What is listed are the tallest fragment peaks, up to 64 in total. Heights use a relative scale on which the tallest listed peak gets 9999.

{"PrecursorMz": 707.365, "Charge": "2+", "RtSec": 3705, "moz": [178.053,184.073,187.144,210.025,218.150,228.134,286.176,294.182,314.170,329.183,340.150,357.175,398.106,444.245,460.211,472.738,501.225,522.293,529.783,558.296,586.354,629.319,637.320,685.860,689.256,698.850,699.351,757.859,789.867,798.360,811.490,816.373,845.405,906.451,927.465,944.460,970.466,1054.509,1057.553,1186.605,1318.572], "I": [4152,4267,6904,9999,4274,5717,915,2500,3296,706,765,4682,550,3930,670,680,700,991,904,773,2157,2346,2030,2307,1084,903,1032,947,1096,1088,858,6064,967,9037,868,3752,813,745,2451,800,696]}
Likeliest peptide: [+43.0058]-IAELKEENPEAK
Match confidence: 90%
Next best: nothing close
Modifications: carbamylation on the N-terminus
Calculated mass: 1412.7147 Da
Explained intensity: 42%
Bonds covered: 7 of 11
Source protein: Leucine-rich repeat-containing protein DDB_G0290503 isoform X1 (LOC106569441, A0ABM3CUI0)
Protein positions: 664-675
Measured neutral mass: 1412.715 Da
Residues whose order the peaks leave open: E6-N8, P9-E10, A11-K12
Peak assignments: 218.150 (y2), 228.134 (b2), 314.170 (int(AEL)), 329.183 (a3), 357.175 (b3), 444.245 (y4), 472.738 (y8^2), 629.319 (y11^2), 698.850 (parent-NH3^2), 699.351 (parent-NH3^2 iso1), 798.360 (y7-H2O), 816.373 (y7), 944.460 (y8), 1057.553 (y9), 1186.605 (y10)

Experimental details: Sample organism: Salmo salar. Sample details: material: blood plasma. The protease used was trypsin. Measurements were performed with Q Exactive as the instrument.